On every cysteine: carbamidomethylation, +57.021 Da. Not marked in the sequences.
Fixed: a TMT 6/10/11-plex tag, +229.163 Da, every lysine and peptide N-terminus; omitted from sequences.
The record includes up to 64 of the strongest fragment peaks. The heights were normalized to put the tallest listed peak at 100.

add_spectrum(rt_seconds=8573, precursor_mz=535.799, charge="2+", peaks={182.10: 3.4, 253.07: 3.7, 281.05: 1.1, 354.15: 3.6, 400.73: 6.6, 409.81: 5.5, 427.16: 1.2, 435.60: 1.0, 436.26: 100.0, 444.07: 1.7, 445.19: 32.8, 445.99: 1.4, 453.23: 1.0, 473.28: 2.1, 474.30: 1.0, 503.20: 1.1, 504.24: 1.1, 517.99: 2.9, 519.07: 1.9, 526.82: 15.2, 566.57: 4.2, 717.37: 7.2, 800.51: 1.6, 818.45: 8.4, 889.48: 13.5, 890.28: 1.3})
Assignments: 182.10 [y1] | 253.07 [y2] | 354.15 [y3] | 526.82 [p-H2O 2+] | 717.37 [b5] | 818.45 [b6] | 889.48 [b7]
Best candidate: LTSSVTAY, 99%
Share of listed intensity explained: 24% | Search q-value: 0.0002 | Observed mass: 1069.583 Da | Specificity: one end was not made by the enzyme | Order not fixed by the main ion series: L1-V5

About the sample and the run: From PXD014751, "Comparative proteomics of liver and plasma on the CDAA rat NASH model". organism=Rattus norvegicus. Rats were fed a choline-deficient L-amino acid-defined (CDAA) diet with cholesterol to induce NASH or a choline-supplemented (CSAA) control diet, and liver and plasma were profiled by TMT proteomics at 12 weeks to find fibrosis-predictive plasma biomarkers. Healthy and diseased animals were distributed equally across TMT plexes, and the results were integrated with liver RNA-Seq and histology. Experimental condition: strain: Han Wistar (RjHan:WI); time: 12 weeks on diet; diet: CDAA and CSAA animals mixed in one TMT plex. Proteolysis: trypsin. MS instrument: Orbitrap Fusion Lumos | fragmentation: CID. MS2 resolution: low (0.5 m/z tolerance).